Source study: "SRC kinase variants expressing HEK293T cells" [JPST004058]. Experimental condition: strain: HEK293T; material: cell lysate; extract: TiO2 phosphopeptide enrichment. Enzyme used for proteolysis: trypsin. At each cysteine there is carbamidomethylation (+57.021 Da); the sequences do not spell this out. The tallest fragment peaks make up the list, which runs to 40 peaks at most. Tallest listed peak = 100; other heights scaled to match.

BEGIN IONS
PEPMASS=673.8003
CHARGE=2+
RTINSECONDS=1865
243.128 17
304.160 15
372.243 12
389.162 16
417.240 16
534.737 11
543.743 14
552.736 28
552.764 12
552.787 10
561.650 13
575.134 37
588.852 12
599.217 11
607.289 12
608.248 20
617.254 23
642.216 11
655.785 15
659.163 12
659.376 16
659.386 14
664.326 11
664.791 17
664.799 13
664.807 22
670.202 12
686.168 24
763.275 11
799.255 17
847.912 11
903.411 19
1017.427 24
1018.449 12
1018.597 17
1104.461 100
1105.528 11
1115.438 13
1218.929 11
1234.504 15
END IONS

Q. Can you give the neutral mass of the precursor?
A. The expression (m/z − 1.00728) × 2 evaluates to 1345.586 Da.

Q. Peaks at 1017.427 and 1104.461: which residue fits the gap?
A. Here the gap is 87.034, a match for serine (S) with its residue mass of 87.032.

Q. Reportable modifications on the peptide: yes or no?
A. Yes, the following: phosphorylation on Y5.

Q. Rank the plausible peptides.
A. LESDY(ph)EILER, very strong, 99%

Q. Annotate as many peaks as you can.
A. {"1104.46": "y8", "575.13": "int(ESDY(ph))", "552.74": "y8^2+", "1017.43": "y7", "617.25": "y9^2+", "608.25": "y9-18^2+", "799.26": "b6-18", "664.79": "p-18^2+", "417.24": "y3", "659.38": "y5", "304.16": "y2", "670.20": "b5-18"}

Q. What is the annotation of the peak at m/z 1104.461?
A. Ion: y8. m/z: 1104.461. Corresponds to the last 8 residues (SDYEILER), charge 1+.

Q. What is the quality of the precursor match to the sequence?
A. Computed m/z 673.7974, giving +4.3 ppm error.

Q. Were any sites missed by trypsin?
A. The peptide contains none.

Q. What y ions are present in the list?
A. y2, y3, y5, y7, y8 and y9.